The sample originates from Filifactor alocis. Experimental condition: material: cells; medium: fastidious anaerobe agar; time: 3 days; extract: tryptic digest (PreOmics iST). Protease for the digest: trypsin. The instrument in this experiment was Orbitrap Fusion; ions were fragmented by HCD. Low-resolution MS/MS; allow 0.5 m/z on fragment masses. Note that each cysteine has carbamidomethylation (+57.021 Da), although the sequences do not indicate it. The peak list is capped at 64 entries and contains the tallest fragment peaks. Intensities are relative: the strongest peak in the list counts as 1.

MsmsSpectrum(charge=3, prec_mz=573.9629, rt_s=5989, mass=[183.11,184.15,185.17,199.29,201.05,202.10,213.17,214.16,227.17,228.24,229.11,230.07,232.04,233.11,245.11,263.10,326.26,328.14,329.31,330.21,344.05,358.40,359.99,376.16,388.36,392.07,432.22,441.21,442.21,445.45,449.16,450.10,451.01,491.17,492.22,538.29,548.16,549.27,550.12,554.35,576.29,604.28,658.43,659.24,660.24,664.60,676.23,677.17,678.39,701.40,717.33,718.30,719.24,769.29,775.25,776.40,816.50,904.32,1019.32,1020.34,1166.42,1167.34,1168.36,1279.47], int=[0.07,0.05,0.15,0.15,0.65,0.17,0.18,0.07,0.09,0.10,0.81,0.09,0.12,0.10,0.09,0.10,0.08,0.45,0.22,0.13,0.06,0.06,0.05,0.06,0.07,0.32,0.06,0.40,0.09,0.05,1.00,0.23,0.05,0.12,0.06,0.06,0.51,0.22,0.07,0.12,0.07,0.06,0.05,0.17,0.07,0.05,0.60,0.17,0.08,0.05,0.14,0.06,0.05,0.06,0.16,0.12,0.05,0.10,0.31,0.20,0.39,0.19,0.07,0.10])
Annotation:
m/z 201.05: a2
m/z 229.11: b2
m/z 232.04: y2
m/z 328.14: b3
m/z 388.36: y7 2+
m/z 392.07: y3
m/z 441.21: b4
m/z 442.21: b4 isotope
m/z 449.16: y4
m/z 450.10: y4 isotope
m/z 548.16: y5
m/z 549.27: y5 isotope
m/z 554.35: b5
m/z 659.24: y6-NH3
m/z 660.24: y6-NH3 isotope
m/z 676.23: y6
m/z 677.17: y6 isotope
m/z 701.40: b6
m/z 775.25: y7
m/z 816.50: b7
m/z 904.32: y8
m/z 1019.32: y9
m/z 1020.34: y9 isotope
m/z 1166.42: y10
m/z 1167.34: y10 isotope
m/z 1279.47: y11
Putative peptide: DIVLIFDEVQVGCGR
Match confidence: 99%
Mods: only the fixed ones
Formula: C75H122N20O24S
Theoretical neutral mass: 1718.8662 Da
Precursor mass error: +0.4 ppm
Share of listed intensity explained: 69%
Bonds covered: 12 of 14
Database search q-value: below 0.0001
Order not shown by the fragments: D1-I2, G14-R15